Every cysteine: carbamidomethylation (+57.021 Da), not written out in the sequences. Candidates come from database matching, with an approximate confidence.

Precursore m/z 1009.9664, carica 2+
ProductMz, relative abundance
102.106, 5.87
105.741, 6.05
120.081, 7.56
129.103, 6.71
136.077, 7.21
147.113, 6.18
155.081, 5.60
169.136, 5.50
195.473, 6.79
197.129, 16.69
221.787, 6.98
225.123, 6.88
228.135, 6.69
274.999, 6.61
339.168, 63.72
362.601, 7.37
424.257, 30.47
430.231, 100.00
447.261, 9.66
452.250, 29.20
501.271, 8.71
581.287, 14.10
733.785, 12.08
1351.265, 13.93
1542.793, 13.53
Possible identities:
1) (-17.03)-QINIEEMATDWGFAPGEK [0.90]
Calculated monoisotopic mass: 2017.9091 Da
Share of listed intensity explained: 75%
Cleavages seen: 7 of 17
Order not fixed by the main ion series: Q1-I2, E6-F13, P15-E17
What each peak is: imm(F) at 120.081, y1-H2O at 129.103, y1 at 147.113, int. PG at 155.081, a2 at 197.129, b2 at 225.123, int. IN at 228.135, b3 at 339.168, a4 at 424.257, y4 at 430.231, b4 at 452.250, y5 at 501.271, b5 at 581.287

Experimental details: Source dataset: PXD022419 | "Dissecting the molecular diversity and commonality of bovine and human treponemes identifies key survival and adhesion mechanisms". Sample conditions: material: cell pellet. The proteins had been digested by trypsin. The mass spectrometer used for acquisition was Q Exactive.